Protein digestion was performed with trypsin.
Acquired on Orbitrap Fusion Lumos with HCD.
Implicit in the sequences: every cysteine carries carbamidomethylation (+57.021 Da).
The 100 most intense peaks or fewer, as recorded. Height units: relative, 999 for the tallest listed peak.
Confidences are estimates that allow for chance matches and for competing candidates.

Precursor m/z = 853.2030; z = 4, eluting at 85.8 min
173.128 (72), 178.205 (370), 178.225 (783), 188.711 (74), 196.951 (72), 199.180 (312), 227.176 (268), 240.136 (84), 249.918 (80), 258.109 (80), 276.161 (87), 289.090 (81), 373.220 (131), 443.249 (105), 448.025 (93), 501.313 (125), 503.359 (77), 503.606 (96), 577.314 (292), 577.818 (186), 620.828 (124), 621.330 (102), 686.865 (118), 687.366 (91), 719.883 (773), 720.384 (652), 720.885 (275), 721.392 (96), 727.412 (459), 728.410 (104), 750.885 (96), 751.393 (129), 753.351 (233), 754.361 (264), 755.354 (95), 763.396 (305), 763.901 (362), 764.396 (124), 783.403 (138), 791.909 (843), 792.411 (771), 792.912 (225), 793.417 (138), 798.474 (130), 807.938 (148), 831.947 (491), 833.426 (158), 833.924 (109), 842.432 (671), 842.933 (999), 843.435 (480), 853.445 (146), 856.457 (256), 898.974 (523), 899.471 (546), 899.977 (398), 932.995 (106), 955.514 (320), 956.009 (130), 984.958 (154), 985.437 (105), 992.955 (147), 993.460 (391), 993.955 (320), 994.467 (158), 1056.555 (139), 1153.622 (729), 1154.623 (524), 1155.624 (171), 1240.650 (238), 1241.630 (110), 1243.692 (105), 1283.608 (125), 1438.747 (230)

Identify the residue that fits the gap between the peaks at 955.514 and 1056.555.
A difference of 101.041 is observed; it matches threonine (T), residue mass 101.048.

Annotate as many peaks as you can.
y3 373.220 | y4 501.313 | y6 727.412 | y7 856.457 | y8 955.514 | y9 1056.555 | y10 1153.622 | y10 2+ 577.314 | y11 1240.650 | y11 2+ 620.828 | y13 1438.747 | y13 2+ 719.883 | y14 2+ 763.396 | y15 2+ 791.909 | y16 2+ 842.432 | y17 2+ 898.974 | y23 3+ 833.426 | y27 4+ 764.396 | b2 227.176 | b4 443.249 | b6 798.474 | b10 1243.692 | b11 2+ 686.865 | b12 2+ 750.885 | y15-NH3 2+ 783.403 | a2 199.180 | EQ internal 258.109 | y10 2+ M+1 577.818 | y11 2+ M+1 621.330 | b11 2+ M+1 687.366 | y13 2+ M+1 720.384 | y13 2+ M+2 720.885 | y13 2+ M+3 721.392 | y6 M+1 728.410 | b12 2+ M+1 751.393 | y14 2+ M+1 763.901 | y15 2+ M+1 792.411 | y15 2+ M+2 792.912 | y15 2+ M+3 793.417 | y16 2+ M+1 842.933 | y16 2+ M+2 843.435 | y17 2+ M+1 899.471 | y17 2+ M+2 899.977 | y10 M+1 1154.623 | y10 M+2 1155.624

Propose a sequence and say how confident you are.
- ILESLK[+114.0429]NMTVEQLLTGSPTSPTVEPEKPTR, 99%